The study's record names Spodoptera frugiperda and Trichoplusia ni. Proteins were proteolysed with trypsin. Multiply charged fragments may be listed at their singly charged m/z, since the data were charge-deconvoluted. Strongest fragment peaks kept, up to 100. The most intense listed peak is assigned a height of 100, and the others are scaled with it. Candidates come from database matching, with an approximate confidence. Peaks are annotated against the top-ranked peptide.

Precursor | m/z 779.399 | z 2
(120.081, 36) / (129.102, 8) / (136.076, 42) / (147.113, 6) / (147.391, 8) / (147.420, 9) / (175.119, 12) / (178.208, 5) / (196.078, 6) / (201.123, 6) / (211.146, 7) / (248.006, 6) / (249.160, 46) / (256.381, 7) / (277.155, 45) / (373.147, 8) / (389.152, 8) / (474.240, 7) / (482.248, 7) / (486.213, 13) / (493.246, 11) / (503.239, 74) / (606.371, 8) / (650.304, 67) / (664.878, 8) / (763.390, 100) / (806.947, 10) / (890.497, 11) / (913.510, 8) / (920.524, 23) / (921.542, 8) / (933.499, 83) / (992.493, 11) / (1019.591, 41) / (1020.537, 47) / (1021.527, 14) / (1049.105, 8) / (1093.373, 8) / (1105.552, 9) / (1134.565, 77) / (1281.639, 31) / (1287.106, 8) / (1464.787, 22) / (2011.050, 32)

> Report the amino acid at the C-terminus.
Arginine (R)

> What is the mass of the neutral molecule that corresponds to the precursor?
With 1.00728 as the proton mass, (m/z − 1.00728) × 2 = 1556.783 Da.

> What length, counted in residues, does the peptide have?
Its length is 13 residues.

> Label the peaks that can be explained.
ion	m/z
y_1 +R	175.119
y_4 +PC(cam)A	503.239
y_5 +F	650.304
y_6 +L	763.390
y_8 +GI	933.499
y_9 +S	1020.537
y_10 +N	1134.565
y_11 +F	1281.639
b_2 +LY	277.155
y_4-NH3	486.213
a_2	249.160
imm. F	120.081
imm. Y	136.076

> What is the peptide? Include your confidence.
LYFNSGILFPC(cam)AR
Reliability: confident, 99%
Also possible: nothing close

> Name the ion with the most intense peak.
m/z 763.390 corresponds to y_6, i.e. the last 6 residues (LFPCAR), charge 1+.

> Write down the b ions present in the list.
b2.

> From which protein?
Uncharacterized protein LOC113499552 (LOC113499552, A0A7E5W5V6, Trichoplusia ni), residues 100 to 112.